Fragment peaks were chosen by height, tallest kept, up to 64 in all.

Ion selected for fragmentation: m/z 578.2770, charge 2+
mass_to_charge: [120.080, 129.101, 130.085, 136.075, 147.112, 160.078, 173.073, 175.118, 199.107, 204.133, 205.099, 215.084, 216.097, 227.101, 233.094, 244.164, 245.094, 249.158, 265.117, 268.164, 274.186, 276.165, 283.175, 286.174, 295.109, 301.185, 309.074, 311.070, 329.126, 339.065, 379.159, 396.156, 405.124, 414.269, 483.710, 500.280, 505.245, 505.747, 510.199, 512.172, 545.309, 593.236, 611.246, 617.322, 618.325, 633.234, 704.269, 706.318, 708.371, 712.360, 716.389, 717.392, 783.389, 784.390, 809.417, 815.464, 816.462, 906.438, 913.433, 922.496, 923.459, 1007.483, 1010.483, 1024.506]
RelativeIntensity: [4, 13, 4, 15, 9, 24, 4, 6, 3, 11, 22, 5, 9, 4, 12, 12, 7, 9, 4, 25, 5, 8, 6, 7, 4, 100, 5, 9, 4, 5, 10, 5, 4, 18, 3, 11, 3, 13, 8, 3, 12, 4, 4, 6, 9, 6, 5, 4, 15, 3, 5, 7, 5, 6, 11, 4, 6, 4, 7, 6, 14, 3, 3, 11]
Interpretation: MTNTYMLPGK (secure)
Modifications: none; Theoretical neutral mass: 1154.5464 Da; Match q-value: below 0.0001; Precursor neutral mass: 1154.539 Da; Stretches of unproven order: none
Peak labels: 301.185 -> y3; 268.164 -> LPG internal; 205.099 -> a2; 414.269 -> y4; 136.075 -> imm(Y); 708.371 -> y6; 923.459 -> y8; 129.101 -> y1-18; 545.309 -> y5; 233.094 -> b2; 809.417 -> y7; 204.133 -> y2; 1024.506 -> y9; 379.159 -> NTY internal; 216.097 -> TN internal; 147.112 -> y1; 510.199 -> NTYM internal; 283.175 -> y3-18; 396.156 -> TYM internal; 215.084 -> b2-18; 265.117 -> TY internal; 130.085 -> y1-17; 593.236 -> b5-18; 906.438 -> y8-17; 295.109 -> YM internal; 329.126 -> b3-18; 611.246 -> b5; 1007.483 -> y9-17; 505.245 -> YMLP internal

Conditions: The proteins had been digested by trypsin. Measured on Orbitrap Fusion Lumos (HCD).